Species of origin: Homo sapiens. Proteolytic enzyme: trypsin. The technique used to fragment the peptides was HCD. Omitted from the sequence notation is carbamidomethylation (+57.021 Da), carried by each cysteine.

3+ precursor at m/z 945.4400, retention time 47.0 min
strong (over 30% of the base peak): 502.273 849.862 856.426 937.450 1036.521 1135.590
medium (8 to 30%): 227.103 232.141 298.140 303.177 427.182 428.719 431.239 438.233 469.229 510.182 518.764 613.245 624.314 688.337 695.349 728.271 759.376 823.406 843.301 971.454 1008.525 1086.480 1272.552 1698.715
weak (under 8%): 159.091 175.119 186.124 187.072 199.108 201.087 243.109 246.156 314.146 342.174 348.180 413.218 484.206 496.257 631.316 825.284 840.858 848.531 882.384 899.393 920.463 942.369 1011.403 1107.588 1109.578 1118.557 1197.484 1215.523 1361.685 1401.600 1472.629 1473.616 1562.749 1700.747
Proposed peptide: (+42.01)-GEPLWAQNVVPEAEGEDDPAGEAQAGR
Probability: 90%
PTMs: acetylation on the N-terminus; Molecular formula: C120H180N34O46; Theoretical neutral mass: 2833.2791 Da; Precursor mass error: +6.7 ppm; Backbone bonds with an ion: 17 of 26; Protein: RCC1 domain-containing protein 1 (RCCD1, A6NED2); Position in protein: 107-133
Fragment matches: 175.119 (y1+), 232.141 (y2+), 303.177 (y3+), 431.239 (y4+), 502.273 (y5+), 631.316 (y6+), 688.337 (y7+), 759.376 (y8+), 856.426 (y9+), 428.719 (y9++), 971.454 (y10+), 1086.480 (y11+), 1215.523 (y12+), 1272.552 (y13+), 1401.600 (y14+), 1472.629 (y15+), 1698.715 (y17+), 849.862 (y17++), 899.393 (y18++), 1562.749 (b14+), 840.858 (y17-H2O++), 1118.557 (b10-H2O+), 201.087 (a2+), 298.140 (a3+), 187.072 (internal EG), 199.108 (internal EP-CO), 227.103 (internal EP), 243.109 (internal QN), 314.146 (internal AQN), 413.218 (internal AQNV), 427.182 (internal PEAE), 484.206 (internal PEAEG), 613.245 (internal PEAEGE), 159.091 (immonium W)